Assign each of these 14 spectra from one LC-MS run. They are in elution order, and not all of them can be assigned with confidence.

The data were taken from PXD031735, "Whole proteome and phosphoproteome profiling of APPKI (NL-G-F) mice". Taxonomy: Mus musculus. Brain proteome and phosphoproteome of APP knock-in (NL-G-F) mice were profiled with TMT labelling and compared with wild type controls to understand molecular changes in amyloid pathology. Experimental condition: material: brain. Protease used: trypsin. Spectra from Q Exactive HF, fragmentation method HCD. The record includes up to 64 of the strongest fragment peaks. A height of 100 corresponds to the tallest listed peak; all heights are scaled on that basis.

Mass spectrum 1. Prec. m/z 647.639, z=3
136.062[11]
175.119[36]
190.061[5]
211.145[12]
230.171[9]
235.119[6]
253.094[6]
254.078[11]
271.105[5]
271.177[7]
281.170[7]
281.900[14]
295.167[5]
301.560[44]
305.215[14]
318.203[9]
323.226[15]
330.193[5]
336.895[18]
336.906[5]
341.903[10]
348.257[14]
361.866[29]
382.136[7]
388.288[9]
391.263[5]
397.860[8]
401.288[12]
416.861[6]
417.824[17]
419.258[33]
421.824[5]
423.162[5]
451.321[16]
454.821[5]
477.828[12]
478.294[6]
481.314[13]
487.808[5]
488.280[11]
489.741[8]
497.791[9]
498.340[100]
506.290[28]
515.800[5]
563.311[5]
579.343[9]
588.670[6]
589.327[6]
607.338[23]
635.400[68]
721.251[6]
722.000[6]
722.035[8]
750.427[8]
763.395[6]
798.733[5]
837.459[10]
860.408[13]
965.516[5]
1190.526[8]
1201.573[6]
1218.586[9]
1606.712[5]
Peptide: [+304.2071]-NSTSS[+79.9663]DQSDHPLLR
How sure: 65%
Close rivals: [+304.2071]-NSTS[+79.9663]SDQSDHPLLR (confidence 30%)
Fragment assignments (best match): y(1) at 175.12, internal-PL at 211.15, internal-HP at 235.12, internal-DH at 253.09, y(2)-17 at 271.18, cleaved tag at 305.22, y(5)^2 at 318.20, a(1) at 391.26, y(3) at 401.29, b(1) at 419.26, a(2) at 478.29, y(4)-17 at 481.31, b(2)-18 at 488.28, y(4) at 498.34, b(2) at 506.29, a(3) at 579.34, b(3)-18 at 589.33, b(3) at 607.34, y(5) at 635.40, y(6) at 750.43, b(5)-98 at 763.40, y(7) at 837.46, y(8) at 965.52

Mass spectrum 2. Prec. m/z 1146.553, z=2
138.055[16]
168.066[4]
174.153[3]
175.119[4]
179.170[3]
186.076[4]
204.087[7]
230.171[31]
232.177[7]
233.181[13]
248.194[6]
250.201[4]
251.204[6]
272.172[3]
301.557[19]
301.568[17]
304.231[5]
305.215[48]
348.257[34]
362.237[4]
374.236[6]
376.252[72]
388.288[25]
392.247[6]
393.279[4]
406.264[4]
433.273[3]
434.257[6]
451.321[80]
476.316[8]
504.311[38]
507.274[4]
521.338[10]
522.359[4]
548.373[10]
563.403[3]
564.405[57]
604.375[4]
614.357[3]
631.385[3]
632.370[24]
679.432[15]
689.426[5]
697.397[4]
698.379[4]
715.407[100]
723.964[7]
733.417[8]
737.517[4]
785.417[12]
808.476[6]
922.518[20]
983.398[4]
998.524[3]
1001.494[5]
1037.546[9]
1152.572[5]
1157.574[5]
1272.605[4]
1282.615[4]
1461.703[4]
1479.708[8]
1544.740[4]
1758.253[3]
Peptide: [+304.2071]-AQQT[+79.9663]PTEDDNEDLK[+304.2071]
How sure: 90%
Close rivals: [+304.2071]-AQQTPT[+79.9663]EDDNEDLK[+304.2071] (confidence 5%)
Calculated mass: 2291.0815 Da
Order taken from the database: P5-E7
Fragment assignments (best match): cleaved tag at 305.22, a(1) at 348.26, b(1) at 376.25, y(1) at 451.32, a(2) at 476.32, b(2) at 504.31, y(2) at 564.41, a(3) at 604.38, b(3)-18 at 614.36, b(3) at 632.37, y(3) at 679.43, b(4)-98 at 715.41, y(4) at 808.48, y(5) at 922.52, y(6) at 1037.55, y(7) at 1152.57, b(8)-98 at 1157.57, b(9)-98 at 1272.61, y(10)-18 at 1461.70, y(10) at 1479.71

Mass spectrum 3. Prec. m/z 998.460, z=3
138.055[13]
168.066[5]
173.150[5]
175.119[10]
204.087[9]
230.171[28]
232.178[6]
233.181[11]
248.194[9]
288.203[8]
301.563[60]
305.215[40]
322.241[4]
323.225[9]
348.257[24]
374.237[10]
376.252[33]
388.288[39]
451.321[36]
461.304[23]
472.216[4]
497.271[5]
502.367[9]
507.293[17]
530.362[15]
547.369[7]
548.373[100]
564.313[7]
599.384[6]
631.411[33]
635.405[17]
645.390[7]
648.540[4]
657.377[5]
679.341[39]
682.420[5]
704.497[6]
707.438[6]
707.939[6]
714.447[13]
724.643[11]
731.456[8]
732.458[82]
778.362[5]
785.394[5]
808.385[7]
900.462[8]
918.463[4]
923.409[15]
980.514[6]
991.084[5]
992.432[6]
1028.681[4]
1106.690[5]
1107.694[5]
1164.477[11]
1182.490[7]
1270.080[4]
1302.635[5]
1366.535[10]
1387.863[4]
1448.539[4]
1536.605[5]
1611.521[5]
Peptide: [+304.2071]-AMGDEDSGDS[+79.9663]DTS[+79.9663]PK[+304.2071]PSPK[+304.2071]
How sure: 45%
Close rivals: [+304.2071]-AMGDEDS[+79.9663]GDSDTS[+79.9663]PK[+304.2071]PSPK[+304.2071] (confidence 15%); [+304.2071]-AMGDEDSGDSDT[+79.9663]S[+79.9663]PK[+304.2071]PSPK[+304.2071] (confidence 15%); [+304.2071]-AMGDEDSGDS[+79.9663]DT[+79.9663]SPK[+304.2071]PSPK[+304.2071] (confidence 10%)
Fragment assignments (best match): cleaved tag at 305.22, a(1) at 348.26, b(1) at 376.25, y(1) at 451.32, b(2) at 507.29, y(2)-18 at 530.36, y(2) at 548.37, b(3) at 564.31, y(6)^2 at 631.41, y(3) at 635.41, b(4) at 679.34, y(4)-18 at 714.45, y(4) at 732.46, b(5) at 808.39, b(6) at 923.41, b(7)-18 at 992.43, b(9)-18 at 1164.48, b(9) at 1182.49, b(11)-98 at 1366.54

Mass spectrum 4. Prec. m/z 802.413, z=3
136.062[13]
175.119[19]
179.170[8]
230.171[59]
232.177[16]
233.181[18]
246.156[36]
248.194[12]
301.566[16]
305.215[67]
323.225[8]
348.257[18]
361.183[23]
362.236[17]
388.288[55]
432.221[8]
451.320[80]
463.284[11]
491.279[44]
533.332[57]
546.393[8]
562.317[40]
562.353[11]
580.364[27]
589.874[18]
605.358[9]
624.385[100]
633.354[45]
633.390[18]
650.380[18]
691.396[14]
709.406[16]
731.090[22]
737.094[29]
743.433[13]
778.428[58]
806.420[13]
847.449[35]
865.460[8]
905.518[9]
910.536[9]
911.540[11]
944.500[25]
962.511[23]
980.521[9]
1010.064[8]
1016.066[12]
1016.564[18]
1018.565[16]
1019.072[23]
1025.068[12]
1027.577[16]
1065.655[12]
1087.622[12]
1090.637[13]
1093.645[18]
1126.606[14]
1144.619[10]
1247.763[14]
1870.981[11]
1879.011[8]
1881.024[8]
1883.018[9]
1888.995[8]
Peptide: [+304.2071]-GEAAK[+304.2071]LS[+79.9663]PSS[+79.9663]EEK[+304.2071]
How sure: 90%
Close rivals: [+304.2071]-GEAAK[+304.2071]LS[+79.9663]PS[+79.9663]SEEK[+304.2071] (confidence 5%)
Calculated mass: 2404.2110 Da
Order taken from the database: S7-S10
Fragment assignments (best match): cleaved tag at 305.22, b(1) at 362.24, y(1) at 451.32, a(2) at 463.28, b(2) at 491.28, b(5)^2 at 533.33, internal-K[+304.2071]L at 546.39, b(3) at 562.32, y(2)-18 at 562.35, y(2) at 580.36, b(6)^2 at 589.87, a(4) at 605.36, b(7)-98^2 at 624.39, b(4) at 633.35, y(3)-18 at 691.40, y(3) at 709.41, y(4)-98 at 778.43, y(5)-98 at 865.46, y(6)-98 at 962.51, b(5) at 1065.66, b(7)-98 at 1247.76

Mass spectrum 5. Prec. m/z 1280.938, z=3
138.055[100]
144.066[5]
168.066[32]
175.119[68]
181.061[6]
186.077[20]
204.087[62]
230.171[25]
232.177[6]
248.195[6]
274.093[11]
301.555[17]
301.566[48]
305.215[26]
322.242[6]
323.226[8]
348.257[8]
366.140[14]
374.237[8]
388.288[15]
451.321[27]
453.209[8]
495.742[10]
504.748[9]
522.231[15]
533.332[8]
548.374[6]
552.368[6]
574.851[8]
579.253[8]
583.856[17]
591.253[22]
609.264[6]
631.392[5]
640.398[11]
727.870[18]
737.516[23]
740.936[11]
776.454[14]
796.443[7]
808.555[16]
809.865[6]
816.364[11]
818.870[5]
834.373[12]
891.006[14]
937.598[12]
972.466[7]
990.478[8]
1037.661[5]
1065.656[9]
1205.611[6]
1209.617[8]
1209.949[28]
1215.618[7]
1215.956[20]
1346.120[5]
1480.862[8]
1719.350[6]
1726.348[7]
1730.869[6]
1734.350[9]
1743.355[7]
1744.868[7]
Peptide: [+304.2071]-K[+304.2071]AEGATLSNATGAVES[+79.9663]TSQAGDRGSVSS[+79.9663]YDR
How sure: 30%
Close rivals: [+304.2071]-K[+304.2071]AEGATLSNATGAVESTS[+79.9663]QAGDRGSVSS[+79.9663]YDR (confidence 30%); [+304.2071]-K[+304.2071]AEGATLSNATGAVEST[+79.9663]SQAGDRGSVSS[+79.9663]YDR (confidence 20%); other (confidence 20%)
Fragment assignments (best match): y(1) at 175.12, cleaved tag at 305.22, y(3) at 453.21, y(9)-98^2 at 504.75, y(4)-98 at 522.23, b(5)^2 at 533.33, b(6)-18^2 at 574.85, b(6)^2 at 583.86, y(5)-98 at 609.26, b(7)-18^2 at 631.39, b(7)^2 at 640.40, b(1) at 737.52, b(9)^2 at 740.94, b(10)^2 at 776.45, b(2) at 808.56, b(13)^2 at 891.01, b(3) at 937.60, a(5) at 1037.66, b(5) at 1065.66, b(9) at 1480.86

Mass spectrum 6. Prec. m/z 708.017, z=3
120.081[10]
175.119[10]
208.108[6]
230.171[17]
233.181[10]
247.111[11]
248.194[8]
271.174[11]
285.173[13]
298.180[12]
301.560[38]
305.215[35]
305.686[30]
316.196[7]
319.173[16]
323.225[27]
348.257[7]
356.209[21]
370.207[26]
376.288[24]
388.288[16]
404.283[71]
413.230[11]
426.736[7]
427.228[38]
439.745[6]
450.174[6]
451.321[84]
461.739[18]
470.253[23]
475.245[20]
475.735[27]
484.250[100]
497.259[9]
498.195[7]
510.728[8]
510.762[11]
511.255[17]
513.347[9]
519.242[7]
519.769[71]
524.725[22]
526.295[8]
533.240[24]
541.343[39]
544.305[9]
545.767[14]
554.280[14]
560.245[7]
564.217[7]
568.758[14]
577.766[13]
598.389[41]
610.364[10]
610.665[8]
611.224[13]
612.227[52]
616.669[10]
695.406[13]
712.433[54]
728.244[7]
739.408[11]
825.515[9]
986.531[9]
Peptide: [+304.2071]-VHS[+79.9663]ENNAC[+58.0055]INFK[+304.2071]
How sure: 90%
Fragment assignments: F immonium at 120.08, b(2)^2 at 271.17, cleaved tag at 305.22, b(3)-98^2 at 305.69, b(4)-98^2 at 370.21, a(1) at 376.29, b(1) at 404.28, b(5)-98^2 at 427.23, y(1) at 451.32, b(6)-98^2 at 484.25, a(2) at 513.35, b(7)-98^2 at 519.77, b(6)-17^2 at 524.73, b(6)^2 at 533.24, b(2) at 541.34, b(7)-17^2 at 560.25, b(7)^2 at 568.76, y(2) at 598.39, b(3)-98 at 610.36, y(3)-17 at 695.41, y(3) at 712.43, b(4)-98 at 739.41, y(4) at 825.52, y(5) at 986.53

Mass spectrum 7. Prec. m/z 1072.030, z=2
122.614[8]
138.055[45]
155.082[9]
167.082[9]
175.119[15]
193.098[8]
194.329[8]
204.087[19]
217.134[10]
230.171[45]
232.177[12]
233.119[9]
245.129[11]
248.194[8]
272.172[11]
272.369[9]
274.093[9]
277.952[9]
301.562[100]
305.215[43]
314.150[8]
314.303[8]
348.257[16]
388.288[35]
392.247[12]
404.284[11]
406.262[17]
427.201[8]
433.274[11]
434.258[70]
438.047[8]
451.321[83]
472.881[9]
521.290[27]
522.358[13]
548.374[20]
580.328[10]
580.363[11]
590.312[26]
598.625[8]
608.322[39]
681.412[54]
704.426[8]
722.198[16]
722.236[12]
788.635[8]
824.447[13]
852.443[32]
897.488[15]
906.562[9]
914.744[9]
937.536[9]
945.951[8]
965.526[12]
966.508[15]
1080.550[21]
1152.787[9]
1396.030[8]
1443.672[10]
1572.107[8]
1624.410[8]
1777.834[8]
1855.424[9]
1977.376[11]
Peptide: [+304.2071]-ESSPFINS[+79.9663]TDTEK[+304.2071]
How sure: 98%
Calculated mass: 2142.0379 Da
Order taken from the database: P4-F5, N7-S8, T9-D10
Fragment assignments: cleaved tag at 305.22, a(1) at 406.26, b(1) at 434.26, y(1) at 451.32, b(2) at 521.29, a(3) at 580.33, y(2) at 580.36, b(3)-18 at 590.31, b(3) at 608.32, y(3) at 681.41, a(5) at 824.45, b(5) at 852.44, y(5) at 897.49, a(6) at 937.54, b(6) at 965.53, y(6)-98 at 966.51, y(7)-98 at 1080.55

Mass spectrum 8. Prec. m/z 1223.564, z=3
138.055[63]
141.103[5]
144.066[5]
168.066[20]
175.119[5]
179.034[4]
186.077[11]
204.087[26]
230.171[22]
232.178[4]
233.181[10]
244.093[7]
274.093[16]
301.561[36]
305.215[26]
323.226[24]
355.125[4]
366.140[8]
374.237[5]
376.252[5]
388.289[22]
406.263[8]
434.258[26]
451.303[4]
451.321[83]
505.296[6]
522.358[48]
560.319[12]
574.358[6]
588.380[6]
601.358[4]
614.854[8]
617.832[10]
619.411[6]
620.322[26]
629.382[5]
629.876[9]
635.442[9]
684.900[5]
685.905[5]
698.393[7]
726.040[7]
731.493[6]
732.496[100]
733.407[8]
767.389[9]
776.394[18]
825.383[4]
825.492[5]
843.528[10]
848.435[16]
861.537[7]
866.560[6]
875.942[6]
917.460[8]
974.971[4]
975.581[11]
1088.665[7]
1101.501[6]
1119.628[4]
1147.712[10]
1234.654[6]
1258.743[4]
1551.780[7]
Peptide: [+304.2071]-EK[+304.2071]S[+79.9663]S[+79.9663]DDTTDAQM[+15.9949]DEQDLNEPLAK[+304.2071]
How sure: 25%
Close rivals: [+304.2071]-EK[+304.2071]SS[+79.9663]DDT[+79.9663]TDAQM[+15.9949]DEQDLNEPLAK[+304.2071] (confidence 20%); [+304.2071]-EK[+304.2071]SS[+79.9663]DDTT[+79.9663]DAQM[+15.9949]DEQDLNEPLAK[+304.2071] (confidence 15%); [+304.2071]-EK[+304.2071]S[+79.9663]SDDT[+79.9663]TDAQM[+15.9949]DEQDLNEPLAK[+304.2071] (confidence 15%); other (confidence 25%)
Fragment assignments (best match): cleaved tag at 305.22, a(1) at 406.26, b(1) at 434.26, y(1) at 451.32, y(2) at 522.36, y(3) at 635.44, y(4) at 732.50, b(9)-98^2 at 825.38, y(5)-18 at 843.53, y(5) at 861.54, b(2) at 866.56, y(6) at 975.58, y(7) at 1088.67

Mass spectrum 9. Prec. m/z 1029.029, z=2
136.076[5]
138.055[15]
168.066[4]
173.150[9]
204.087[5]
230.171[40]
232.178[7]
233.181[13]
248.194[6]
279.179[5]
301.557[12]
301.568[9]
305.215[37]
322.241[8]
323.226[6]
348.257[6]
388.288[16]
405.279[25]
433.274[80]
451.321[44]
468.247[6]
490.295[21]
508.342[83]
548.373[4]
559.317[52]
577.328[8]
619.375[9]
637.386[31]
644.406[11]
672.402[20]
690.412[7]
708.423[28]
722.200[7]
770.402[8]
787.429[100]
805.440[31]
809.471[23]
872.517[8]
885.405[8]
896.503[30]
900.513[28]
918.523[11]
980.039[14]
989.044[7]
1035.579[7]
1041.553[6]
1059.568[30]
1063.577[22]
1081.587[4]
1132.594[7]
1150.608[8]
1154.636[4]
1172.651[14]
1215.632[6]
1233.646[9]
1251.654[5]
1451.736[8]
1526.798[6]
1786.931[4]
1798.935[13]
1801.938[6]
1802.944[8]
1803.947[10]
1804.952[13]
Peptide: [+304.2071]-QGS[+79.9663]LDIYSTAEGK[+304.2071]
How sure: 99%
Calculated mass: 2056.0375 Da
Order taken from the database: S3-D5
Fragment assignments: Y immonium at 136.08, cleaved tag at 305.22, a(1) at 405.28, b(1) at 433.27, y(1) at 451.32, b(2) at 490.30, y(2) at 508.34, b(3)-98 at 559.32, y(3)-18 at 619.38, y(3) at 637.39, b(4)-98 at 672.40, y(4)-18 at 690.41, y(4) at 708.42, b(5)-98 at 787.43, y(5) at 809.47, b(5) at 885.41, y(6) at 896.50, b(6)-98 at 900.51, precursor-98^2 at 980.04, y(7)-18 at 1041.55, y(7) at 1059.57, b(7)-98 at 1063.58, b(8)-98 at 1150.61, y(8)-18 at 1154.64, y(8) at 1172.65, b(9)-98 at 1251.65, b(11)-98 at 1451.74, y(12)-98 at 1526.80

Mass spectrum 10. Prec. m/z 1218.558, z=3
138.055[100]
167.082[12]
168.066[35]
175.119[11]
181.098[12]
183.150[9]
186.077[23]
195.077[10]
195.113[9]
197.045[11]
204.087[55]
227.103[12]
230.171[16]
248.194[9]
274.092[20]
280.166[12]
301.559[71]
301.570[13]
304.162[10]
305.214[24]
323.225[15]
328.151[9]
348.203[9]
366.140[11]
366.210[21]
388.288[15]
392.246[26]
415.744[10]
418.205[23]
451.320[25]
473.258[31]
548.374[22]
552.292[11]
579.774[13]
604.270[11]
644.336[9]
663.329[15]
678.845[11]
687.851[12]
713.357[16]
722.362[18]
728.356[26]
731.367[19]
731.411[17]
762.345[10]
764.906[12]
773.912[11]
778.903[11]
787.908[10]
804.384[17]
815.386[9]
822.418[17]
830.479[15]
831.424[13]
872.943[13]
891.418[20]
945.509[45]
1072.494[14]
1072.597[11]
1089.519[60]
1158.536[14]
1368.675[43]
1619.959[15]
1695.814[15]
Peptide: [+304.2071]-RSNS[+79.9663]VDTGPSSSLSTPTEPLS[+79.9663]PTSSLGEERN
How sure: 65%
Close rivals: [+304.2071]-RS[+79.9663]NSVDTGPSSSLSTPTEPLS[+79.9663]PTSSLGEERN (confidence 35%)
Fragment assignments (best match): cleaved tag at 305.21, internal-PTE at 328.15, b(4)-98^2 at 366.21, b(5)-98^2 at 415.74, y(3) at 418.21, b(6)-98^2 at 473.26, b(8)-98^2 at 552.29, y(11)-98^2 at 579.77, y(5) at 604.27, b(10)-98^2 at 644.34, b(11)-98^2 at 687.85, b(12)-98^2 at 731.37, b(4)-98 at 731.41, b(13)-98^2 at 787.91, y(7) at 804.38, b(5)-98 at 830.48, b(14)-98^2 at 831.42, y(8) at 891.42, b(6)-98 at 945.51, y(10)-17 at 1072.49, y(10) at 1089.52, y(11)-98 at 1158.54, y(13)-98 at 1368.68, y(16)-98 at 1695.81

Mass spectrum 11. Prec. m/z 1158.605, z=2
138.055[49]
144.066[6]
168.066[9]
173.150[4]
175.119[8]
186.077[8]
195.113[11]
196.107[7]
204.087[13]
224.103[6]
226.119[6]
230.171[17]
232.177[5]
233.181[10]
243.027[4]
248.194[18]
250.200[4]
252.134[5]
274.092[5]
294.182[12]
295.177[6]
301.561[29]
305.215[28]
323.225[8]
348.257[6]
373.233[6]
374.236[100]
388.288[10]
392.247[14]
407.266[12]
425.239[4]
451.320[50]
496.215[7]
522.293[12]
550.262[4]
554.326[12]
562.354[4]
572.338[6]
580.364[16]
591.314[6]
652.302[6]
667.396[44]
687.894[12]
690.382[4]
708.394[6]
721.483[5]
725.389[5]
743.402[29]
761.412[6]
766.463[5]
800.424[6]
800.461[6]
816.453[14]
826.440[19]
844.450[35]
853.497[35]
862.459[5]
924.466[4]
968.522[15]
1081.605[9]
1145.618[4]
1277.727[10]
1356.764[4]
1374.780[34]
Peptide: [+304.2071]-SPTGNT[+79.9663]PPVIDSVSEK[+304.2071]
How sure: 50%
Close rivals: [+304.2071]-S[+79.9663]PTGNTPPVIDSVSEK[+304.2071] (confidence 40%); [+304.2071]-SPT[+79.9663]GNTPPVIDSVSEK[+304.2071] (confidence 5%)
Fragment assignments (best match): internal-PPV at 294.18, cleaved tag at 305.22, b(1) at 392.25, internal-PPVI at 407.27, internal-PVID at 425.24, y(1) at 451.32, internal-PPVID at 522.29, a(3) at 562.35, b(3)-18 at 572.34, y(2) at 580.36, y(3) at 667.40, y(10)^2 at 687.89, b(5)-18 at 743.40, b(5) at 761.41, y(4) at 766.46, b(6)-98 at 844.45, y(5) at 853.50, y(6) at 968.52, y(7) at 1081.61, y(9) at 1277.73, y(10)-18 at 1356.76, y(10) at 1374.78

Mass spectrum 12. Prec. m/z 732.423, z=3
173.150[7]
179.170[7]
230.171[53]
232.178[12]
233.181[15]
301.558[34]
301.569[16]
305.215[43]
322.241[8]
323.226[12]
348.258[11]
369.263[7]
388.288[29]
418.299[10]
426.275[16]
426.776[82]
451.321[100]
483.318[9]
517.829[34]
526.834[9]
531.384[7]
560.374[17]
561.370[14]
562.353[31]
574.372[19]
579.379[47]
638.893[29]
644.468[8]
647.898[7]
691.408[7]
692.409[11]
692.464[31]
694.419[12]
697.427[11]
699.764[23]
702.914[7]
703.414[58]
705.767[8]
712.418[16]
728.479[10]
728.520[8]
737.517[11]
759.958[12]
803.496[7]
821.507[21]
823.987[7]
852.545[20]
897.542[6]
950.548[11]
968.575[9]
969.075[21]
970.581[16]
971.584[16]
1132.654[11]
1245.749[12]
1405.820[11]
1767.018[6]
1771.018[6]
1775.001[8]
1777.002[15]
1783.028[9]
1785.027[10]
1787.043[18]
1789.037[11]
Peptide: [+304.2071]-K[+304.2071]DLS[+79.9663]LEEIQK[+304.2071]
How sure: 99%
Calculated mass: 2194.2432 Da
Order taken from the database: S4-L5
Fragment assignments: cleaved tag at 305.22, b(1)^2 at 369.26, b(2)^2 at 426.78, y(1) at 451.32, b(3)^2 at 483.32, b(4)-98^2 at 517.83, y(2)-18 at 561.37, y(2)-17 at 562.35, b(5)-98^2 at 574.37, y(2) at 579.38, b(6)-98^2 at 638.89, y(3) at 692.46, precursor-98^3 at 699.76, b(7)-98^2 at 703.41, b(1) at 737.52, b(8)-98^2 at 759.96, y(4)-18 at 803.50, y(4) at 821.51, b(9)-98^2 at 823.99, b(2) at 852.55, y(5) at 950.55, y(7)-98 at 1132.65, y(8)-98 at 1245.75, b(7)-98 at 1405.82

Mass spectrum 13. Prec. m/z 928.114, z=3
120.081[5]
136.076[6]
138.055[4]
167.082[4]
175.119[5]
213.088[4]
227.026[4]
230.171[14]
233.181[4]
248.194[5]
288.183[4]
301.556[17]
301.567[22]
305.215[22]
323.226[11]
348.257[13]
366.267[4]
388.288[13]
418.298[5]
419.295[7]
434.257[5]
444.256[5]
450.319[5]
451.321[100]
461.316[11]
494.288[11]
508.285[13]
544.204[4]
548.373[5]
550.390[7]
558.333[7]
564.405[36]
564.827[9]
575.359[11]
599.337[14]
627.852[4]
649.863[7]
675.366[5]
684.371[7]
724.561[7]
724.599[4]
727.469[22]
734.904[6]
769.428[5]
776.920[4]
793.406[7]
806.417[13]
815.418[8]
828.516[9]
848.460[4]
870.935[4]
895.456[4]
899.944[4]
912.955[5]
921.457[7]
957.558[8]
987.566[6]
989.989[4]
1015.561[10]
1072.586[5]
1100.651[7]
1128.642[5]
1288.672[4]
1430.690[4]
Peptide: [+304.2071]-RNPNTQLS[+79.9663]TS[+79.9663]FDETYIK[+304.2071]
How sure: 90%
Calculated mass: 2781.3273 Da
Order taken from the database: P3-T5, S8-F11
Fragment assignments: F immonium at 120.08, Y immonium at 136.08, b(2)^2 at 288.18, cleaved tag at 305.22, b(5)^2 at 444.26, y(1) at 451.32, b(1) at 461.32, b(6)^2 at 508.29, b(2)-17 at 558.33, y(2) at 564.41, b(7)^2 at 564.83, b(2) at 575.36, b(8)-98^2 at 599.34, b(9)-98^2 at 649.86, y(3) at 727.47, b(4)-17 at 769.43, y(4) at 828.52, precursor-98^3 at 895.46, y(5) at 957.56, a(6) at 987.57, b(6) at 1015.56, y(6) at 1072.59, a(7) at 1100.65, b(7) at 1128.64, y(8)-98 at 1288.67

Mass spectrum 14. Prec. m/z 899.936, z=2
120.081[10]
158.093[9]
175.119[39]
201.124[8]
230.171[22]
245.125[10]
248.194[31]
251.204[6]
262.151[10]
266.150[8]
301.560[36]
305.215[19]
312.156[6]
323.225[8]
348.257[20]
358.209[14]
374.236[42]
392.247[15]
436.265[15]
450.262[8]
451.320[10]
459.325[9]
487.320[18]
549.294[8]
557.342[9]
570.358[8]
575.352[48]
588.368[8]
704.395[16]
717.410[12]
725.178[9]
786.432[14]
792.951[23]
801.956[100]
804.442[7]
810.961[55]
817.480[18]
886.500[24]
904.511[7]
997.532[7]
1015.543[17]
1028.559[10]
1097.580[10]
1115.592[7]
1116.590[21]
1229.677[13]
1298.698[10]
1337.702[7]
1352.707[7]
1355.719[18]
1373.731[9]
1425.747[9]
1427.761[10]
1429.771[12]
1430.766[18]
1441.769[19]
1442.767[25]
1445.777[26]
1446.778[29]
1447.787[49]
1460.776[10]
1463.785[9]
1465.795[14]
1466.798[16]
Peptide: [+304.2071]-S[+79.9663]LTES[+79.9663]LESILSR
How sure: 98%
Calculated mass: 1797.8487 Da
Order taken from the database: S1-S5, S8-L10
Fragment assignments: y(1)-17 at 158.09, y(1) at 175.12, y(2)-17 at 245.13, y(2) at 262.15, cleaved tag at 305.22, y(3)-17 at 358.21, b(2)-98 at 487.32, y(5)-18 at 557.34, y(5) at 575.35, b(3)-98 at 588.37, y(6) at 704.40, b(4)-98 at 717.41, y(7) at 817.48, y(8)-98 at 886.50, y(9)-98 at 1015.54, y(10)-98 at 1116.59, y(11)-98 at 1229.68